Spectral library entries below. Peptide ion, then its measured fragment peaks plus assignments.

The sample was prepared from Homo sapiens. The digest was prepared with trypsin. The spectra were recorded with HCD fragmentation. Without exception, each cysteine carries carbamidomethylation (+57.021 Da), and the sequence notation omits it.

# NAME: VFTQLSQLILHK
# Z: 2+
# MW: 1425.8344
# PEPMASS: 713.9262
#mz, rel_int, Annotation
101.699, 10, 
110.072, 44, immonium H
120.081, 70, immonium F
129.102, 15, y1-H2O
132.210, 10, 
136.075, 13, 
144.707, 11, 
146.198, 9, 
147.113, 13, y1
155.081, 12, 
219.150, 100, a2
230.114, 37, int(TQ)
247.144, 66, b2
266.158, 11, 
284.172, 40, y2
296.075, 11, 
348.191, 14, b3
397.256, 16, y3
590.856, 24, y10^2
656.390, 11, 
687.930, 16, 
705.405, 13, precursor-NH3^2
766.067, 14, 
838.516, 73, y7
950.078, 13, 
951.596, 79, y8
952.587, 37, 
1079.663, 13, y9
1140.014, 12, 
1180.695, 47, y10
END
Chance of being right: 99%

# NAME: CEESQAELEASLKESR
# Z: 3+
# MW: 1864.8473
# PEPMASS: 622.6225
#mz, rel_int, Annotation
101.071, 24, immonium Q
102.055, 44, immonium E
105.066, 10, 
116.017, 12, 
129.066, 10, 
129.102, 24, 
133.043, 59, a1
136.075, 20, 
142.122, 14, 
144.011, 15, 
159.076, 10, int(AS)
161.038, 12, 
171.076, 24, 
175.119, 23, y1
181.060, 17, 
187.144, 82, 
197.128, 15, 
199.053, 29, 
199.071, 45, 
201.087, 16, int(AE)
215.139, 31, int(EL-CO)
216.098, 28, int(SQ)
227.048, 13, 
243.133, 18, int(EL)
245.059, 11, 
262.085, 100, a2
262.150, 54, y2
272.069, 12, b2-H2O
273.053, 19, 
287.134, 10, int(SQA)
290.080, 90, b2
327.129, 22, 
391.193, 23, y3
395.724, 18, y7^2
398.166, 12, 
416.177, 13, int(ESQA)
419.122, 38, b3
460.245, 14, y8^2
516.787, 25, y9^2
519.288, 30, y4
547.748, 13, 
581.308, 15, y10^2
613.309, 13, 
616.618, 12, precursor-H2O^3
616.827, 44, y11^2
616.952, 15, precursor-NH3^3
632.372, 16, y5
672.345, 22, y12-NH3^2
680.856, 10, y12^2
719.404, 41, y6
724.372, 40, y13^2
742.350, 15, 
779.888, 16, y14-H2O^2
786.409, 12, 
788.893, 36, y14^2
790.442, 52, y7
826.857, 17, 
834.292, 10, b7
919.482, 50, y8
928.414, 24, 
1029.462, 33, 
1032.566, 32, y9
1161.608, 18, y10
1232.647, 14, y11
END
Chance of being right: 99%